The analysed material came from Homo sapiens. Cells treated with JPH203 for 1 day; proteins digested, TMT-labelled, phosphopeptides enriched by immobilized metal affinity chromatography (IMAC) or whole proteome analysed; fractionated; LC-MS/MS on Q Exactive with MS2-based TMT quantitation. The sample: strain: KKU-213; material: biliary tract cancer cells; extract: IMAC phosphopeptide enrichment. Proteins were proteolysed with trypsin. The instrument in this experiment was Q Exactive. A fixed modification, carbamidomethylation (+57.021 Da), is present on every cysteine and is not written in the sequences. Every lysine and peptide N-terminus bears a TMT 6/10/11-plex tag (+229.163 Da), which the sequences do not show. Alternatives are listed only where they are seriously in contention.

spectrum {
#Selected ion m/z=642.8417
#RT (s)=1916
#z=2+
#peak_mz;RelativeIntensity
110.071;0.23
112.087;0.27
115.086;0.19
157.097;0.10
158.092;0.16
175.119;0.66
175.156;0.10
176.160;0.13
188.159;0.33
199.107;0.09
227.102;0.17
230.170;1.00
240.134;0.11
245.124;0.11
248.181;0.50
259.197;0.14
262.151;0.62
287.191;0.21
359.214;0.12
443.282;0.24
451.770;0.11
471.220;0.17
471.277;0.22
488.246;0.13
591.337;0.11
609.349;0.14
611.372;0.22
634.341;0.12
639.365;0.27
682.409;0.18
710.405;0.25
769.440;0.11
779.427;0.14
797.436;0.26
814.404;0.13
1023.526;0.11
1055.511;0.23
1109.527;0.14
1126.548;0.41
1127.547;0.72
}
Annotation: 175.119 is y1 +R, 262.151 is y2 +S, 488.246 is y4 +PE, 814.404 is y8, 287.191 is b1 +G, 471.277 is b3 +PS, 639.365 is b5 +PA, 710.405 is b6 +A, 797.436 is b7 +S, 1023.526 is b9 +PE, 158.092 is y1-NH3, 245.124 is y2-NH3, 471.220 is y4-NH3, 779.427 is b7-H2O, 259.197 is a1, 443.282 is a3, 611.372 is a5, 682.409 is a6, 769.440 is a7, 240.134 is int PAA, 112.087 is R-NH3 immonium, 230.170 is whole tag
Sequence: GPSPAASPESR (0.99)
Error: +1.2 ppm
Precursor neutral mass: 1283.669 Da